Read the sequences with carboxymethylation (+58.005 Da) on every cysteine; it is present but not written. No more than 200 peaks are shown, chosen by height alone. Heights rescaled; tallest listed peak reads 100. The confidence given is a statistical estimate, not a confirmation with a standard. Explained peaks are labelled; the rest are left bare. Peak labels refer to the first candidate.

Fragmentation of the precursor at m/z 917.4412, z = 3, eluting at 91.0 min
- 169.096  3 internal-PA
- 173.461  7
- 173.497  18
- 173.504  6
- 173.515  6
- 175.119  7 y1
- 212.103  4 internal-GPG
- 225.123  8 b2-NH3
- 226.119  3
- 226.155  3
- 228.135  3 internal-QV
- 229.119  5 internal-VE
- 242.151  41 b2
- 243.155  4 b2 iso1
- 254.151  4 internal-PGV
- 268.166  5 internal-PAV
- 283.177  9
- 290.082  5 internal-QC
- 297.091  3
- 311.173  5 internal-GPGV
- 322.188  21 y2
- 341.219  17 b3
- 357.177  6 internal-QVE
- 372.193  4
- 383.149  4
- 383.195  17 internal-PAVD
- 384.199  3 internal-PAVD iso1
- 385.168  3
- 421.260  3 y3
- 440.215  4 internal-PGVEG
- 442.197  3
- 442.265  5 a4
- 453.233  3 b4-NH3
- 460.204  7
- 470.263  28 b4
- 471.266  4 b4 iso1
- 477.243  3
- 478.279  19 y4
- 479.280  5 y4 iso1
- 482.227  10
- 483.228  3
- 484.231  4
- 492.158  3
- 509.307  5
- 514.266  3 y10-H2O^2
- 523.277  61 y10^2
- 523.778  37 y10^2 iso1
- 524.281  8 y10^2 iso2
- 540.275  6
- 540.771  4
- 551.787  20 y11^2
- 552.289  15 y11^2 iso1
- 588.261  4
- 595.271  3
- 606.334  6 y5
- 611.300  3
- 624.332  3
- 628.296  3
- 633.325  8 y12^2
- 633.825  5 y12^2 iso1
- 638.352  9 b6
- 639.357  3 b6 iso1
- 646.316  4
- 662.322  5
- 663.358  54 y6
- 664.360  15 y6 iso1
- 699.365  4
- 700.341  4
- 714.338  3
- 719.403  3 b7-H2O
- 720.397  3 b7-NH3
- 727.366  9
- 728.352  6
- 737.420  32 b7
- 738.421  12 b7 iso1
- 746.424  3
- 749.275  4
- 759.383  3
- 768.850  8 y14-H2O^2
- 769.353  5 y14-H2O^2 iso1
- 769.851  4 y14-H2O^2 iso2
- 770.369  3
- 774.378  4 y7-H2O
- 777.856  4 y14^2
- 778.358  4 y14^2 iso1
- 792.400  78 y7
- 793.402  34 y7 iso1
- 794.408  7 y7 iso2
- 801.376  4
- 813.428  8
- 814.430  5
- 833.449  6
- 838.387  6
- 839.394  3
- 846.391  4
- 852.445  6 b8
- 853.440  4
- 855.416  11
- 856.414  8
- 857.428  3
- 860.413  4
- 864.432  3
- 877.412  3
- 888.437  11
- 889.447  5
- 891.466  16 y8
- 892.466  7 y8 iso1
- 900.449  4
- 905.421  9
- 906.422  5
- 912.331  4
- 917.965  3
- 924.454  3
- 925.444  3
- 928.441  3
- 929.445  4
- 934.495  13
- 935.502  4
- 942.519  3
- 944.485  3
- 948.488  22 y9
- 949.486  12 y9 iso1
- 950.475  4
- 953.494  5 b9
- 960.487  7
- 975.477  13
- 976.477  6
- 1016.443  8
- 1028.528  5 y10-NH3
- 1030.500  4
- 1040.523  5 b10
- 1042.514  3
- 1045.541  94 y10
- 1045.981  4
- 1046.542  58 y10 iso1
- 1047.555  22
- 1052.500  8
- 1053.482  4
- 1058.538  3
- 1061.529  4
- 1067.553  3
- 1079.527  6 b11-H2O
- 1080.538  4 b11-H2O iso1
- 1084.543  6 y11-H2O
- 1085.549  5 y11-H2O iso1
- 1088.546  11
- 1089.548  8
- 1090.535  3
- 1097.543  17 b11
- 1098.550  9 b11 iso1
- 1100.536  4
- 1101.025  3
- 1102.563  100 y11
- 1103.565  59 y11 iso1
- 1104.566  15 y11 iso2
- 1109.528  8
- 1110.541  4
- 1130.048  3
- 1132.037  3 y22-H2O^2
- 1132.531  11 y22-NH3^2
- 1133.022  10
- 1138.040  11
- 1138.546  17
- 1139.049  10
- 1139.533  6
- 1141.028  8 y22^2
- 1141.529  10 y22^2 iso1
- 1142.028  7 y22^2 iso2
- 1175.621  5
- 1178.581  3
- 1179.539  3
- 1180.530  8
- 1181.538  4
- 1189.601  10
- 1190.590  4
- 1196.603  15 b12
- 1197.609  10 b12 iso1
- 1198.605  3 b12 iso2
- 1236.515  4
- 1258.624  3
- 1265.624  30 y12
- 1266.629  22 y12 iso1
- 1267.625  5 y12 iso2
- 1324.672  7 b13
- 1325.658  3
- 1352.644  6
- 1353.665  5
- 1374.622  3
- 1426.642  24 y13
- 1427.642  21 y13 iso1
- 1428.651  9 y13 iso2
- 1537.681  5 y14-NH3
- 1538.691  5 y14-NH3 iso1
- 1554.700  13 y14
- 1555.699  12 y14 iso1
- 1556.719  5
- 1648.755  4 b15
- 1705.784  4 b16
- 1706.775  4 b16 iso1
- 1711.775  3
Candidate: LQVEPAVDTSGVQCYGPGVEGQGVFR
Reliability: high
Alternatives: none close
PTMs: only the fixed ones
Chemical formula: C119H184N32O41S
Monoisotopic mass: 2749.3017 Da
Explained intensity: 70%
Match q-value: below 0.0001
Neutral mass: 2749.302 Da
Residues whose order the peaks leave open: L1-Q2, P5-A6

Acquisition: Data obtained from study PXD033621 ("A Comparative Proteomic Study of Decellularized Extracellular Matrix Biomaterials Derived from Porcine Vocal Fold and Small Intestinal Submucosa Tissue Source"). The sample originates from Sus scrofa. The sample: material: vocal fold; treatment: native (not decellularized). The peptides result from digestion with trypsin. MS instrument: Orbitrap Fusion.